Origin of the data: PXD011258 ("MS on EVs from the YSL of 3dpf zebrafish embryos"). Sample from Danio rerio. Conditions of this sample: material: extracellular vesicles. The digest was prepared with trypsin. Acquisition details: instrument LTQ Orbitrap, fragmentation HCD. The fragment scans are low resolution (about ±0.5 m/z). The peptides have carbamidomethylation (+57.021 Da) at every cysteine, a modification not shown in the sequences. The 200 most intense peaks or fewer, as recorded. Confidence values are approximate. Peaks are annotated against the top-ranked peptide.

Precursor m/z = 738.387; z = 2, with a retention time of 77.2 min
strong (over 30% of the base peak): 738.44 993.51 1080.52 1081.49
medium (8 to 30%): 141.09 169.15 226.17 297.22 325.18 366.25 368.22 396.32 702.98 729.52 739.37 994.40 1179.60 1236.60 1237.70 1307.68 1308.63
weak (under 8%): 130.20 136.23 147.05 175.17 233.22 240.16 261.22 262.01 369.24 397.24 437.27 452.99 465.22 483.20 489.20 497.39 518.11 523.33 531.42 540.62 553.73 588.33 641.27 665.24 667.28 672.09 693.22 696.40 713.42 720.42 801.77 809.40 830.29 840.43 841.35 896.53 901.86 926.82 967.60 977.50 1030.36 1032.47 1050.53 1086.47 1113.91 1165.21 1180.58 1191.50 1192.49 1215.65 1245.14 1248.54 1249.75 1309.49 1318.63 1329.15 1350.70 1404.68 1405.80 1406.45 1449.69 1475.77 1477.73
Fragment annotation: 175.17: y1, 696.40: y5, 896.53: y7, 993.51: y8, 497.39: y8^2, 1080.52: y9, 1179.60: y10, 1236.60: y11, 1307.68: y12, 1404.68: y13, 702.98: y13^2, 169.15: b2, 240.16: b3, 297.22: b4, 396.32: b5, 483.20: b6, 465.22: b6-H2O, 141.09: a2, 368.22: a5, 729.52: p-H2O^2, 136.23: immonium Y, 397.24: b5+i, 994.40: y8+i, 1081.49: y9+i, 1180.58: y10+i, 1237.70: y11+i, 1308.63: y12+i, 1405.80: y13+i
Possible sequences: {"APAGVSPTVMNLYR": 0.99}
Mods: none
Calculated monoisotopic mass: 1474.7602 Da
Cleavages seen: 9 of 13
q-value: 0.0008
Cleavage: one end was not made by the enzyme
Order not fixed by the main ion series: T8-V9, M10-Y13